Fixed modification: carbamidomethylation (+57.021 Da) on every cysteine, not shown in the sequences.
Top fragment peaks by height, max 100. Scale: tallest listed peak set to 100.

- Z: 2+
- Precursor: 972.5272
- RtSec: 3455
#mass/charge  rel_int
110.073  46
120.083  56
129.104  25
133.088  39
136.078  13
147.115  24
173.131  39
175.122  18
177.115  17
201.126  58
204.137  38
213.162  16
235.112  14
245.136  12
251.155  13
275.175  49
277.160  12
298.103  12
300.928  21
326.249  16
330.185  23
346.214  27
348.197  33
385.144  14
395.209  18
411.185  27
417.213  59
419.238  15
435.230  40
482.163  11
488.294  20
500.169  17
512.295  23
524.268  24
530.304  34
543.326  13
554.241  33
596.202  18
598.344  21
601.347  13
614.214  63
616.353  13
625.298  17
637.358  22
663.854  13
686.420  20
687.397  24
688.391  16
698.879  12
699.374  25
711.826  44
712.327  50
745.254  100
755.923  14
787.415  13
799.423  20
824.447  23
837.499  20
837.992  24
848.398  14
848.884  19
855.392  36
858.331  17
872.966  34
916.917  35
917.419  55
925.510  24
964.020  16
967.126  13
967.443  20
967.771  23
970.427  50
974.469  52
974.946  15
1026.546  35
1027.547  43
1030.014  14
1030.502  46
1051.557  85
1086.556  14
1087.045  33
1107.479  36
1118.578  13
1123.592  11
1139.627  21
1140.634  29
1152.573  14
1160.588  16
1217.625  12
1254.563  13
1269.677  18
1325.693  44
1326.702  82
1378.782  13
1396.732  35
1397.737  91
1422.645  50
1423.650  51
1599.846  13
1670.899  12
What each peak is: 147.12 -> y1, 204.14 -> y2, 275.18 -> y3, 346.21 -> y4, 488.29 -> y6, 616.35 -> y7, 824.45 -> y9, 1026.55 -> y11, 1139.63 -> y12, 1325.69 -> y14, 1396.73 -> y15, 201.13 -> b2, 348.20 -> b3, 435.23 -> b4, 129.10 -> y1-H2O, 330.19 -> b3-H2O, 530.30 -> b5-H2O, 601.35 -> b6-H2O, 787.42 -> b8-H2O, 173.13 -> a2, 964.02 -> p-NH3(2+), 419.24 -> int(FSIA), 110.07 -> Imm-H, 120.08 -> Imm-F, 1027.55 -> y11+i, 1140.63 -> y12+i
Ranked matches:
  SIFSIAGEITTHAQAAAAGK, 0.99
Modified residues: none | Monoisotopic mass: 1943.0112 Da | Mass error: +14.7 ppm | Matched intensity: 29% | Backbone bonds with an ion: 14 of 19 | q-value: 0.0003 | Protein: Dihydrolipoamide acetyltransferase component of pyruvate dehydrogenase complex (RAK27_16750, A0AAW9K7Y3)

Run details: Sample details: material: bacterial cells; medium: meat simulation medium; time: exponential growth phase. Proteins were proteolysed with trypsin. Measured on Q Exactive HF-X (HCD).